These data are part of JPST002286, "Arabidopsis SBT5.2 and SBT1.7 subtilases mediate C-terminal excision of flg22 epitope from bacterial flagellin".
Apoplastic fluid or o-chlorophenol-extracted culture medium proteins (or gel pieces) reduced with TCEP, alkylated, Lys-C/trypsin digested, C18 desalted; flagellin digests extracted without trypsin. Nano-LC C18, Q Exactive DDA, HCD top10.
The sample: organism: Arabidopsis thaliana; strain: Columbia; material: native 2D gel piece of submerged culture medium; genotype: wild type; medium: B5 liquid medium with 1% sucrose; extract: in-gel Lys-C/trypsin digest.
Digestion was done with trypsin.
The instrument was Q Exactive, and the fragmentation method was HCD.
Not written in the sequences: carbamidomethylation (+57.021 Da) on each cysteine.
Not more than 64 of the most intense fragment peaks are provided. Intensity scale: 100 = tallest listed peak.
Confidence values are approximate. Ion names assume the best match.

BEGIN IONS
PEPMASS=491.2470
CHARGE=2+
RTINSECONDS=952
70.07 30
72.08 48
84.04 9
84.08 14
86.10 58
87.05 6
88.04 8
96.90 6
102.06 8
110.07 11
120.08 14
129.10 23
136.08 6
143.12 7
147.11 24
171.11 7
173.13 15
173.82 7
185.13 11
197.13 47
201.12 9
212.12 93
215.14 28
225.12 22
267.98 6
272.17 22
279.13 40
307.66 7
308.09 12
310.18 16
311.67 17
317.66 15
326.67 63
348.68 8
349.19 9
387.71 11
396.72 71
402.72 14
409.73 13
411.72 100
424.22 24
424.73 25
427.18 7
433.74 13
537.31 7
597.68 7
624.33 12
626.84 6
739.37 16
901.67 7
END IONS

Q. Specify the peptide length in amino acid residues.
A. The peptide is 8 residues long.

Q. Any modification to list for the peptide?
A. Modifications to report: none.

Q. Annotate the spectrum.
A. y1 +K = 147.11 | y2 +Y = 310.18 | y3 +N = 424.22 | y4 +I = 537.31 | y5 +S = 624.33 | y6 +D = 739.37 | y1-H2O = 129.10 | b2-H2O = 225.12 | b4-H2O = 427.18 | a1 = 102.06 | a2 = 215.14 | Imm-E-H2O = 84.04 | Imm-K-NH3 = 84.08 | Imm-L/I = 86.10 | Imm-N = 87.05 | Imm-D = 88.04 | Imm-Y = 136.08

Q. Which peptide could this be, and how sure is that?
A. ELDSINYK
Chance of being right: 0.99